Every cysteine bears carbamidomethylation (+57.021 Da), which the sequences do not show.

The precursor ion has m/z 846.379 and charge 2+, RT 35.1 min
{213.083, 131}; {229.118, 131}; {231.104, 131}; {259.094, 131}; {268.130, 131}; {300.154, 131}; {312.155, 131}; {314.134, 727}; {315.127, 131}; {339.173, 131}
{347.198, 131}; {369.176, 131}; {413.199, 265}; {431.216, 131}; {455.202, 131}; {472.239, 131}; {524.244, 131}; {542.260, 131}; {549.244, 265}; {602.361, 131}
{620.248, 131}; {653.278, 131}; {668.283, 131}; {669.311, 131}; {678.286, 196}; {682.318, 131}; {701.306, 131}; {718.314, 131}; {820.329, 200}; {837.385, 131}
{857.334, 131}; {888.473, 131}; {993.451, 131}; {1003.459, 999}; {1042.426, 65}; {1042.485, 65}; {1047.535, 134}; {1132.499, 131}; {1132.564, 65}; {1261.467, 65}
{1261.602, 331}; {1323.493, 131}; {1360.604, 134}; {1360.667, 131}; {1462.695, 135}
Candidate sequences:
#1 TETVEEPIDETDADK, 90%
Modifications: none
Chemical formula: C69H110N16O33
Monoisotopic mass: 1690.7421 Da
Explained intensity: 39%
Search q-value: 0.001
Order taken from the database: T1-T3, P7-D9, T11-K15
Matched peaks: 314.13 (b3-H2O), 413.20 (b4-H2O), 431.22 (b4), 549.24 (y5), 678.29 (y6), 837.39 (precursor-H2O^2), 1003.46 (y9), 1132.50 (y10), 1360.60 (y12)

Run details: Sampled organism(s): Oncorhynchus mykiss. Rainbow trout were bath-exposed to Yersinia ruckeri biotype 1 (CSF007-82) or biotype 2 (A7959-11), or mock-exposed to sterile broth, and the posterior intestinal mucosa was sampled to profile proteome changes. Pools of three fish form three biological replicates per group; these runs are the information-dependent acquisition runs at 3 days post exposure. Recorded for this sample: material: posterior intestinal mucosa; treatment: Yersinia ruckeri biotype 2 (A7959-11) bath exposure; time: 3 days post exposure; extract: FASP tryptic digest. Protein digestion was performed with trypsin. These spectra were measured on TripleTOF 5600.